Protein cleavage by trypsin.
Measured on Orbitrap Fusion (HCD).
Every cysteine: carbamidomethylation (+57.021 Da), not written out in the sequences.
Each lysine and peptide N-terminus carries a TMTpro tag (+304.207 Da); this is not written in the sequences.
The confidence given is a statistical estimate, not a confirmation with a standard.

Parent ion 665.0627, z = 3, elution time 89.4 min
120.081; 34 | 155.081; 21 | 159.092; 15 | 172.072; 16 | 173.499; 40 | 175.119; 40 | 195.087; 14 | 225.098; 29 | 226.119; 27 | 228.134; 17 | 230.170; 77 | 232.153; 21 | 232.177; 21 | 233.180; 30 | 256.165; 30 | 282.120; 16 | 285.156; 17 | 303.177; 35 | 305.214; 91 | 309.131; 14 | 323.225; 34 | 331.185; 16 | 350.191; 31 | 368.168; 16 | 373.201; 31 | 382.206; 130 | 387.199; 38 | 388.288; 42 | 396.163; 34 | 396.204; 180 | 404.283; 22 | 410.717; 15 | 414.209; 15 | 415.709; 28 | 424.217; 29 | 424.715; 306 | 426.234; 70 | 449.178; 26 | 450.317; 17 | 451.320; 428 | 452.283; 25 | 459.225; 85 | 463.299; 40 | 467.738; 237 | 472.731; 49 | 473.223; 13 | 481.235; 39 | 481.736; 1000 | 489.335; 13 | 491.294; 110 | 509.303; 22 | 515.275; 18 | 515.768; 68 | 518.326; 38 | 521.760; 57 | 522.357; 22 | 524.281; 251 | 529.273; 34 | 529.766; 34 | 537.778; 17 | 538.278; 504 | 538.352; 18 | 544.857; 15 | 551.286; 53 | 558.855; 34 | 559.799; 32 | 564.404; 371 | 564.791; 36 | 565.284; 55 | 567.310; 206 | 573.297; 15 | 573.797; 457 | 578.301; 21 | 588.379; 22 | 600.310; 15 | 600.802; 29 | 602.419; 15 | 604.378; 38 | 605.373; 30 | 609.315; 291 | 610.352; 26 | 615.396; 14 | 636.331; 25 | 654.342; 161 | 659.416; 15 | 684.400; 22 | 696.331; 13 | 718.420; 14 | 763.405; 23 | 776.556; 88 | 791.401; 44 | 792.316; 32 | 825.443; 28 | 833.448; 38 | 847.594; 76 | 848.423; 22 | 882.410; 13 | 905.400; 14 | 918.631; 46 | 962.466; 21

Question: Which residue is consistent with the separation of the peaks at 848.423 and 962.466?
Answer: The gap comes to 114.043. The residue that fits is asparagine (N), residue mass 114.043.

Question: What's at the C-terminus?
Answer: Lysine, K.

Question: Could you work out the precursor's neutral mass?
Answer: 1992.166 Da. Working: subtract the proton mass 1.00728 from the m/z, then multiply by 3.

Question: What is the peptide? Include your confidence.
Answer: FDSHGNLAALVLK (almost certain)

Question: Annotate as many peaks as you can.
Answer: 120.081 = imm. F, 172.072 = internal GN, 195.087 = internal HG, 225.098 = internal SH, 228.134 = internal NL, 256.165 = internal LAA, 282.120 = internal SHG, 285.156 = internal GNL, 305.214 = tag ion, 309.131 = internal HGN, 387.199 = b4-H2O^2, 396.163 = internal SHGN, 396.204 = b4^2, 415.709 = b5-H2O^2, 424.715 = b5^2, 451.320 = y1, 452.283 = b1, 472.731 = b6-H2O^2, 473.223 = b6-NH3^2, 481.736 = b6^2, 529.273 = b7-H2O^2, 529.766 = b7-NH3^2, 538.278 = b7^2, 564.404 = y2, 564.791 = b8-H2O^2, 565.284 = b8-NH3^2, 567.310 = b2, 573.797 = b8^2, 600.310 = b9-H2O^2, 600.802 = b9-NH3^2, 609.315 = b9^2, 636.331 = b3-H2O, 654.342 = b3, 763.405 = a4, 776.556 = y4, 791.401 = b4, 847.594 = y5, 848.423 = b5, 918.631 = y6, 962.466 = b6

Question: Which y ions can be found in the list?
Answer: y1, y2, y4, y5 and y6.

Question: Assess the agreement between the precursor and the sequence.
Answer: Calculation gives m/z 665.0624, hence an error of +0.5 ppm.